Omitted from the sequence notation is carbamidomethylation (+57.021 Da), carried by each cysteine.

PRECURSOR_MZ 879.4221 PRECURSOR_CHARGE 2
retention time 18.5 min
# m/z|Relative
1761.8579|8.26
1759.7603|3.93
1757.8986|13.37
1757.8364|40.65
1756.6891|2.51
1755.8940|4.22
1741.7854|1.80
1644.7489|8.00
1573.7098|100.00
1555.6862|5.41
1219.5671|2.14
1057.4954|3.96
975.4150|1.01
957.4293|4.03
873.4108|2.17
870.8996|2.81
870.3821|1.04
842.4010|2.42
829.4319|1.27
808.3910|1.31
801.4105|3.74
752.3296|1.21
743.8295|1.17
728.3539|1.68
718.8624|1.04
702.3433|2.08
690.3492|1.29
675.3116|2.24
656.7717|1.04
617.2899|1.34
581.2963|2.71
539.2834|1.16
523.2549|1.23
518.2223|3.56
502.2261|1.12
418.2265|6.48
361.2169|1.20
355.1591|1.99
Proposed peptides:
1. LAPQEYVDNFYGDVK: near certain
Modifications: none | Molecular formula: C81H116N18O26 | Calculated monoisotopic mass: 1756.8308 Da | Matched intensity: 77% | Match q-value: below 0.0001 | Source protein: Thioredoxin domain (Amuc_0147, B2ULU7) | Position in protein: 173-187
Fragment ions:
- 1573.7098: y13
- 1757.8364: p
- 1644.7489: y14
- 418.2265: y4
- 1555.6862: y13-18
- 957.4293: y8
- 801.4105: b7
- 518.2223: PQEY internal
- 870.8996: p-17(2+)
- 581.2963: y5
- 842.4010: y7
- 1219.5671: y10
- 702.3433: b6
- 355.1591: PQE internal
- 728.3539: y6
- 617.2899: PQEYV internal
- 539.2834: b5

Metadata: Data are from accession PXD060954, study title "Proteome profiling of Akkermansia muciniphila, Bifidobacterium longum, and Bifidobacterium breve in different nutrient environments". Sample from Akkermansia muciniphila ATCC BAA-835. Proteolytic enzyme: trypsin. Data were collected on timsTOF Pro.